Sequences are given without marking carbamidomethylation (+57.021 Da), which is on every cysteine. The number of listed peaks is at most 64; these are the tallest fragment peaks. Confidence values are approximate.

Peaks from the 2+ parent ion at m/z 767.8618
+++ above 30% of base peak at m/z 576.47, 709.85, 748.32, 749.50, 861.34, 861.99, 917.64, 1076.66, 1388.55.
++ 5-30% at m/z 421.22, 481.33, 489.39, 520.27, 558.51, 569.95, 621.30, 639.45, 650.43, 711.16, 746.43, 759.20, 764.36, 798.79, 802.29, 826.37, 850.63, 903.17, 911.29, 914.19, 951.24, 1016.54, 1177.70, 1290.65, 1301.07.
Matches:
* S(+79.97)AS(+79.97)LVDIISQTLK (prob. 0.99)
Modified residues: phosphorylation on S1 and phosphorylation on S3
Elemental formula: C60H109N15O27P2
Monoisotopic mass: 1533.7093 Da
Precursor error: -0.1 ppm
Intensity explained: 52%
Cleavages seen: 6 of 12
Neutral mass: 1533.709 Da
Order not fixed by the main ion series: S1-L4, Q10-L12
Peak labels: 917.64 y8, 576.47 y5, 1388.55 b12, 861.34 b8-H3PO4, 1076.66 b10-H3PO4, 748.32 b7-H3PO4, 421.22 b4-H3PO4, 1016.54 y9, 759.20 parent-H2O²⁺, 1290.65 b12-H3PO4, 520.27 b5-H3PO4, 802.29 y7, 489.39 y4, 1177.70 b11-H3PO4

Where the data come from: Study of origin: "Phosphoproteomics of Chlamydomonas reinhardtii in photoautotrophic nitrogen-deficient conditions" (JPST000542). Conditions of this sample: organism: Chlamydomonas reinhardtii; material: cells; genotype: tar1-1 mutant; medium: photoautotrophic, nitrogen-deficient, air with 5% CO2. The enzyme used for digestion was trypsin. Note that the instrument was LTQ Orbitrap. Fragment masses are of low resolution, good to about 0.5 m/z.